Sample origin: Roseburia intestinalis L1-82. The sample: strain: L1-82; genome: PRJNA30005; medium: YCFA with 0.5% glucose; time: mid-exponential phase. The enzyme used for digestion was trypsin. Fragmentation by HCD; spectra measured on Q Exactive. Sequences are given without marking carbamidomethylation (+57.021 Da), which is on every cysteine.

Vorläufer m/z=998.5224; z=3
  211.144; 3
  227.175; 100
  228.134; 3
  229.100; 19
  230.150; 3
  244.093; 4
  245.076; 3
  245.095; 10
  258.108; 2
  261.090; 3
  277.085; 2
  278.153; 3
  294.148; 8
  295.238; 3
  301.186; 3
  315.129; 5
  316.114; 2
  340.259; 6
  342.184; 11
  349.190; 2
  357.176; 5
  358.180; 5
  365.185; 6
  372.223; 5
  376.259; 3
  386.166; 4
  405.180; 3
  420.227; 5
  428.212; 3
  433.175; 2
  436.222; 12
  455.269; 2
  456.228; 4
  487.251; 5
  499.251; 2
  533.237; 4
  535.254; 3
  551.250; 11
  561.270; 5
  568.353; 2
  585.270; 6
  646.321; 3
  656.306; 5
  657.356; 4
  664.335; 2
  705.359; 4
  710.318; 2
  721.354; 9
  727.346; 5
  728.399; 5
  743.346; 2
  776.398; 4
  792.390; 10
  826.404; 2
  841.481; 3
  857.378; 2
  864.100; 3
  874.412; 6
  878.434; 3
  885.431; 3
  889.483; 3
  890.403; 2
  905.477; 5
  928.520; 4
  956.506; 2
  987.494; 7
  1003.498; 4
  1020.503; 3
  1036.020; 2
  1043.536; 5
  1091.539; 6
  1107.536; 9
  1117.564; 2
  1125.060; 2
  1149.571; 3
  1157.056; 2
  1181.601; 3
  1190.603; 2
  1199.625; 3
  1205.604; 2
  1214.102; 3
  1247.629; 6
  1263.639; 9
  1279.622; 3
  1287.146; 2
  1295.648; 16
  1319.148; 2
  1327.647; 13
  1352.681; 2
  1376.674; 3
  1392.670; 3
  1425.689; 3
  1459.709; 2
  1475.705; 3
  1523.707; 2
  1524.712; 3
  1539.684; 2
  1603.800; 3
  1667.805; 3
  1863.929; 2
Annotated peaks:
- y(2)+ +M(ox)K, 294.148
- y(3)+ +A, 365.185
- y(4)+ +A, 436.222
- y(5)+ +D, 551.250
- y(6)+ +I, 664.335
- y(7)+ +G, 721.354
- y(8)+ +A, 792.390
- y(9)+ +I, 905.477
- y(10)+ +D, 1020.503
- y(11)+ +S, 1107.536
- y(14)+ +EGV, 1392.670
- y(16)+ +KM(ox), 1667.805
- y(22)++, 1157.056
- y(25)++ +PMI, 1327.647
- y(25)+++, 885.431
- b(2)+ +IL, 227.175
- b(3)+ +I, 340.259
- b(5)+ +PM, 568.353
- y(2)-CH4SO+, 230.150
- y(3)-CH4SO+, 301.186
- y(4)-CH4SO+, 372.223
- y(5)-CH4SO+, 487.251
- y(5)-H2O+, 533.237
- y(6)-H2O+, 646.321
- y(7)-CH4SO+, 657.356
- y(8)-CH4SO+, 728.399
- y(9)-CH4SO+, 841.481
- y(10)-CH4SO+, 956.506
- y(11)-CH4SO+, 1043.536
- y(13)-CH4SO+, 1199.625
- y(15)-CH4SO+, 1475.705
- y(16)-CH4SO+, 1603.800
- y(22)-CH4SO++, 1125.060
- y(25)-CH4SO++, 1295.648
- internal IP, 211.144
- internal IN, 228.134
- internal PM, 229.100
- internal NE, 244.093
- internal DAA, 258.108
- internal M(ox)E, 277.085
- internal NEA, 315.129
- internal IPM, 342.184
- internal INE, 357.176
- internal NEAA, 386.166
- internal KM(ox)E, 405.180
- internal INEA, 428.212
- internal M(ox)EGV, 433.175
- internal LIPM, 455.269
- internal PMIN, 456.228
- internal PMINE, 585.270
- internal PMINEA, 656.306
Top hit: ILIPMINEAAFIKM(ox)EGVSDIAGIDAAM(ox)K, tentative / ILIPM(ox)INEAAFIKMEGVSDIAGIDAAM(ox)K, doubtful
The doubt is over which residue is modified.